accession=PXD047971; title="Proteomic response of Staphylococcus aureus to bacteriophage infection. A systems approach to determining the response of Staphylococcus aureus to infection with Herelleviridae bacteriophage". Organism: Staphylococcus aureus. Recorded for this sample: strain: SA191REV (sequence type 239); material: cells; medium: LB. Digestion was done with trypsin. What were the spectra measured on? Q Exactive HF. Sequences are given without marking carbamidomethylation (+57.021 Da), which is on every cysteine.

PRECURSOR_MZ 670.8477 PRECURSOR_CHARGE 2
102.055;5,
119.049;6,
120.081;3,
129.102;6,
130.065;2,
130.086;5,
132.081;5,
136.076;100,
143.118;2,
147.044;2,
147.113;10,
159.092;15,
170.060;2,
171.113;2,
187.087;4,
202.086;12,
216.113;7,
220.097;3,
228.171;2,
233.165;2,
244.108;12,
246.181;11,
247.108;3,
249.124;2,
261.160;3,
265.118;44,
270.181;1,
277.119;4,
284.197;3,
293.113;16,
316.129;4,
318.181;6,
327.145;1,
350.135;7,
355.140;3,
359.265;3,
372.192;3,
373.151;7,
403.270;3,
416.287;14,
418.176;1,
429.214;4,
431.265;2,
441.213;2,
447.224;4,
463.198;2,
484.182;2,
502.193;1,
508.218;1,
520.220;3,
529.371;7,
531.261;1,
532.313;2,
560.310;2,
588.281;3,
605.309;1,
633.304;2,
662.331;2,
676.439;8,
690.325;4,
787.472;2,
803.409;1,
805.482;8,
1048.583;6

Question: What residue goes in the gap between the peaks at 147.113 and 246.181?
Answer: The gap is 99.068, which matches valine (V), residue mass 99.068.

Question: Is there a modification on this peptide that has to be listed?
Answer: None to report.

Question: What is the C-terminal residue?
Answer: The residue is lysine (K).

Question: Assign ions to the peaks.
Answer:
mz,ion
147.113,y1+ +K
246.181,y2+ +V
359.265,y3+ +I
416.287,y4+ +G
529.371,y5+ +L
676.439,y6+ +F
805.482,y7+ +E
1048.583,y9+ +GW
293.113,b2+ +YE
350.135,b3+ +G
129.102,y1-H2O+
130.086,y1-NH3+
228.171,y2-H2O+
787.472,y7-H2O+
265.118,a2+
662.331,prec-NH3++
143.118,internal LG-CO
171.113,internal LG
216.113,internal GW-CO
233.165,internal FL-CO
244.108,internal GW
249.124,internal EF-CO
261.160,internal FL
270.181,internal GIV
277.119,internal EF
284.197,internal LGI
316.129,internal WE
318.181,internal FLG
355.140,internal EGW-H2O
373.151,internal EGW
431.265,internal FLGI
447.224,internal EFLG
463.198,internal WEF
502.193,internal EGWE
520.220,internal GWEF
102.055,imm(E)
120.081,imm(F)
136.076,imm(Y)
159.092,imm(W)

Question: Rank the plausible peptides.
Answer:
  YEGWEFLGIVK (near certain)

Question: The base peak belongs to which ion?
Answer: The identity of the m/z 136.076 peak is imm(Y): the immonium ion of tyrosine.

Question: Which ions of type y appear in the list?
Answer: y1, y2, y3, y4, y5, y6, y7 and y9.

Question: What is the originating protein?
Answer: succinate dehydrogenase (sdhA, A0A844R4Z4), residues 169 to 179 (shared; other genes: 3).

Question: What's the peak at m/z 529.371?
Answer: The m/z 529.371 peak is y5+, meaning the last 5 residues (LGIVK), charge 1+.